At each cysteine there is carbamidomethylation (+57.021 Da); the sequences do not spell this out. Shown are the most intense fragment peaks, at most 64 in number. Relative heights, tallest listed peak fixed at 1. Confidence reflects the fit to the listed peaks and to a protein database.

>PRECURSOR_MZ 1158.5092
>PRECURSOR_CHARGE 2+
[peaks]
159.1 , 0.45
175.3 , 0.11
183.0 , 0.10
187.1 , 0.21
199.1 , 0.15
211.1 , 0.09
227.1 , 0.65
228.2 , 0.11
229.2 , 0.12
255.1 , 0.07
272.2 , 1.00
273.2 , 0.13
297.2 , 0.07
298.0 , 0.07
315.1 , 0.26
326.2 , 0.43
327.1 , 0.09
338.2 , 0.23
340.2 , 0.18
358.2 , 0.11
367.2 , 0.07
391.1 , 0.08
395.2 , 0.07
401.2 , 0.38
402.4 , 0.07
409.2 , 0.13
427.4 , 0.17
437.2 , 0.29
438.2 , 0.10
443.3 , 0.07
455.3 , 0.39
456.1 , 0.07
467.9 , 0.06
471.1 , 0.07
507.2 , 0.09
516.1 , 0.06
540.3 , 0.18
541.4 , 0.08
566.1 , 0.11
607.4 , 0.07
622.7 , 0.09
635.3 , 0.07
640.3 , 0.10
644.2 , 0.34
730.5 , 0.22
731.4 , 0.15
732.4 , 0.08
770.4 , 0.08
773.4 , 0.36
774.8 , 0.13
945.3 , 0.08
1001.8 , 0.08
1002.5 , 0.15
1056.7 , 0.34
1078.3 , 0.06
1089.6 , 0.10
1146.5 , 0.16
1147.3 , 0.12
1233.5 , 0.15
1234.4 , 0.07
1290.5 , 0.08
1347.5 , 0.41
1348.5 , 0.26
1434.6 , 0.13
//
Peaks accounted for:
mz,ion
159.1,a2
175.3,y1
187.1,b2
255.1,y2-NH3
272.2,y2
297.2,b3-H2O
298.0,b3-NH3
315.1,b3
395.2,b4-NH3
401.2,y3
402.4,y3 13C
516.1,y4
640.3,b6
644.2,y6
773.4,y7
945.3,y9
1002.5,y10
1089.6,y11
1146.5,y12
1147.3,y12 13C
1233.5,y13
1234.4,y13 13C
1290.5,y14
1347.5,y15
1348.5,y15 13C
1434.6,y16
Peptide call: SVQPEVELSGGSGSGGDEGADEPR (99%)
Molecular formula: C92H146N28O42
Matched intensity: 48%
Bonds covered: 17 of 23
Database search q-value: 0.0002
Source protein: Neuron navigator 1 (Nav1, D4A5I4)
Residues: 285-308
Neutral mass: 2315.004 Da
Order taken from the database: S1-V2, P4-V6, E7-L8, G16-D17, G19-A20

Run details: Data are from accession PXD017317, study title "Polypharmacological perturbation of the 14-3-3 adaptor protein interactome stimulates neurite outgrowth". Species: Rattus norvegicus. Proteolysis was carried out with trypsin. Data were collected on Orbitrap Fusion. Fragment masses are of low resolution, good to about 0.5 m/z.